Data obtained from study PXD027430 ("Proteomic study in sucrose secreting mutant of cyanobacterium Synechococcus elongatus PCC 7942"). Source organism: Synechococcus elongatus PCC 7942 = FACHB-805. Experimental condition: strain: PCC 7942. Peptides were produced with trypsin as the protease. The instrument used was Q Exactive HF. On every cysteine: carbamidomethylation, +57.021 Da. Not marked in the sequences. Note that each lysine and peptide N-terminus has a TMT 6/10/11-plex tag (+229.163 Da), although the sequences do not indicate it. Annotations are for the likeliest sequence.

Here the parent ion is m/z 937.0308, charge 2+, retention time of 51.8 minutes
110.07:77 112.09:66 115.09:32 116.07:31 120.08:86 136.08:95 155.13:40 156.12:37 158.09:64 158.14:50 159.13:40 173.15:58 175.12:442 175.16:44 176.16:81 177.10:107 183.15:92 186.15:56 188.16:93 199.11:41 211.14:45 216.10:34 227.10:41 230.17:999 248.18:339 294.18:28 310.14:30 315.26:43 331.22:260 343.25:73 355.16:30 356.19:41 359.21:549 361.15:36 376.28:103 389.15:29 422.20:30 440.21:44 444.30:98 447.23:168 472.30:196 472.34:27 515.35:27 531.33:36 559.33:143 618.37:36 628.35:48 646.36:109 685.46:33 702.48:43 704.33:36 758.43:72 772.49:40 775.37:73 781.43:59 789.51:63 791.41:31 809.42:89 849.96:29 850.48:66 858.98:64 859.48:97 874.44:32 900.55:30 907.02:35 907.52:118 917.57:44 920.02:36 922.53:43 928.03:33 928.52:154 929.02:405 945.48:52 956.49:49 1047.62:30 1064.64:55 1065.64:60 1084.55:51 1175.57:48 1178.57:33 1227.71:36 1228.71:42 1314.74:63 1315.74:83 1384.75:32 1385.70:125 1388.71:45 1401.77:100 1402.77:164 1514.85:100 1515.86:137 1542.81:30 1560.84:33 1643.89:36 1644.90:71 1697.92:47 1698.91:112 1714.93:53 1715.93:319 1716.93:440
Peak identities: y1 +R (175.12) | y4 +GLK (702.48) | y5 +S (789.51) | y6 +Q (917.57) | y7 +F (1064.64) | y8 +Y (1227.71) | y9 +S (1314.74) | y10 +S (1401.77) | y11 +L (1514.85) | b1 +E (359.21) | b2 +L (472.30) | b3 +S (559.33) | b4 +S (646.36) | b5 +Y (809.42) | b6 +F (956.49) | b7 +Q (1084.55) | y1-NH3 (158.09) | y2-NH3 (515.35) | y4-NH3 (685.46) | y5-NH3 (772.49) | y6-NH3 (900.55) | y7-NH3 (1047.62) | y10-NH3 (1384.75) | b4-H2O (628.35) | b5-H2O (791.41) | a1 (331.22) | a2 (444.30) | a3 (531.33) | a4 (618.37) | a5 (781.43) | parent-H2O++ (928.03) | parent-NH3++ (928.52) | immonium R-NH3 (112.09) | immonium F (120.08) | immonium Y (136.08) | intact tag (230.17) | y7 isotope (1065.64) | y8 isotope (1228.71) | y9 isotope (1315.74) | y10 isotope (1402.77) | y11 isotope (1515.86)
Matches:
1. ELSSYFQSGLKR (confident)
Elemental formula: C79[13C]8H139N19[15N]2O24; Precursor error: -2.2 ppm; Cleavages seen: 9 of 11; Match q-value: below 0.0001; Protein match: Phycobiliprotein ApcE (apcE, P28035); Position in protein: 42-53; Species: Synechococcus sp.